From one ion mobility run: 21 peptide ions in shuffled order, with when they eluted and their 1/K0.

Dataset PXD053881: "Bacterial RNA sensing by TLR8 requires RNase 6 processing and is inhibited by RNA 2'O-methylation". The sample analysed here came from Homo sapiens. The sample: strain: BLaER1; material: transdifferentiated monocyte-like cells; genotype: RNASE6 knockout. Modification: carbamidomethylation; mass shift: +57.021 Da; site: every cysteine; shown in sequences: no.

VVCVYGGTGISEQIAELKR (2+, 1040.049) RT 65.9 min; 1/K0 = 1.302
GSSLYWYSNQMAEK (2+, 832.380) RT 56.0 min; 1/K0 = 1.048
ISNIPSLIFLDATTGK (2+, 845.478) RT 86.8 min; 1/K0 = 1.068
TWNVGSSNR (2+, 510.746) RT 14.4 min; 1/K0 = 0.825
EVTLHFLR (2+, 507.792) RT 46.1 min; 1/K0 = 0.859
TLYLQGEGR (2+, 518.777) RT 23.9 min; 1/K0 = 0.876
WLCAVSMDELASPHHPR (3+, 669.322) RT 58.1 min; 1/K0 = 0.917
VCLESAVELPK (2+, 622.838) RT 57.6 min; 1/K0 = 0.926
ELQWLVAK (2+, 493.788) RT 59.3 min; 1/K0 = 0.847
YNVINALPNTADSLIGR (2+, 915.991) RT 79.7 min; 1/K0 = 1.144
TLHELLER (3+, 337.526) RT 24.2 min; 1/K0 = 0.699
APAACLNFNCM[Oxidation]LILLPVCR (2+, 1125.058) RT 86.8 min; 1/K0 = 1.261
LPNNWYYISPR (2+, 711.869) RT 65.8 min; 1/K0 = 0.997
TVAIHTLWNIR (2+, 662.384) RT 59.7 min; 1/K0 = 1.001
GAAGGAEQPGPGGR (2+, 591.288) RT 6.5 min; 1/K0 = 0.865
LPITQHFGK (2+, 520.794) RT 24.2 min; 1/K0 = 0.872
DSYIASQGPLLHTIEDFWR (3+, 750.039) RT 90.5 min; 1/K0 = 0.903
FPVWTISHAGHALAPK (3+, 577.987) RT 53.8 min; 1/K0 = 0.875
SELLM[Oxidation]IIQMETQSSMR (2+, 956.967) RT 86.0 min; 1/K0 = 1.140
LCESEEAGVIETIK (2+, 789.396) RT 52.3 min; 1/K0 = 1.019
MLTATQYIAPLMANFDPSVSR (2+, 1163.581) RT 90.3 min; 1/K0 = 1.269